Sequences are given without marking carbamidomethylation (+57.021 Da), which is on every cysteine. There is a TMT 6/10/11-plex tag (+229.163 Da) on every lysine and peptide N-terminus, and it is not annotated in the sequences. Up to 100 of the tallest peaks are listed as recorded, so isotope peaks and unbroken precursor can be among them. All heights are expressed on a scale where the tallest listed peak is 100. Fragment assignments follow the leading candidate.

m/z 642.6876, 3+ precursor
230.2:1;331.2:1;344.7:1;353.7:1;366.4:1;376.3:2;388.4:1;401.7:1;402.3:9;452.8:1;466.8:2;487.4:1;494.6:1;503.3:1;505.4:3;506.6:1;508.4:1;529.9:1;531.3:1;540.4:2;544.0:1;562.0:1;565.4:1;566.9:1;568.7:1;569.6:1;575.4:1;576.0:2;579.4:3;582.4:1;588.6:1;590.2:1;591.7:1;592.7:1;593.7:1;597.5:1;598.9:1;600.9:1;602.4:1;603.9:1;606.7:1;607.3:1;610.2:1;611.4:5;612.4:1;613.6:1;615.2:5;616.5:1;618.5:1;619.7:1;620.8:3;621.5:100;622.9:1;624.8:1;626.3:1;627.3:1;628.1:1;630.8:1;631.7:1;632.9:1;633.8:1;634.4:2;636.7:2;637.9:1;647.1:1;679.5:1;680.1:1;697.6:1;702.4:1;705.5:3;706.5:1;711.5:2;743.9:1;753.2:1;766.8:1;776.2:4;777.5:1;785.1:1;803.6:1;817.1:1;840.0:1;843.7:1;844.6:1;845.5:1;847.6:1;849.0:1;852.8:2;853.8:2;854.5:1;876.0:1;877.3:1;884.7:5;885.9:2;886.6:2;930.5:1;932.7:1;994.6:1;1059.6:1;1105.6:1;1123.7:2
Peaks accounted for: 505.4 is y2 +EK; 634.4 is y3 +E; 705.5 is y4 +A; 402.3 is b3²⁺ +TKD; 466.8 is b4²⁺ +E; 576.0 is b6²⁺ +M[Oxidation]A; 711.5 is b9²⁺ +AAE; 776.2 is b10²⁺ +E; 636.7 is precursor-H2O³⁺; 506.6 is y2 isotope; 706.5 is y4 isotope
Matches:
* TKDEM[Oxidation]AAAEEK 99%
Modifications: oxidation on M5
Chemical formula: C73[13C]12H143N16[15N]3O28S
Calculated mass: 1925.0384 Da
Mass error: +1.3 ppm
From protein: E3 ubiquitin-protein ligase RNF213 (RNF213, Q63HN8)
Residues: 317-327

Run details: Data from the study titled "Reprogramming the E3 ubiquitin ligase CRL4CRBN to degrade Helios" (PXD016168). This one is from Homo sapiens. Sample conditions: run type: fraction series; strain: Jurkat; material: cells; health: T-cell acute lymphoblastic leukemia cell line; time: 4 hours; tmt channels: vehicle (DMSO) x3, ALV1 1 µM, ALV2 1 µM; fraction: 12. Proteins were proteolysed with trypsin. The instrument was Orbitrap Fusion Lumos, and the fragmentation method was CID. The fragment scans are low resolution (about ±0.5 m/z).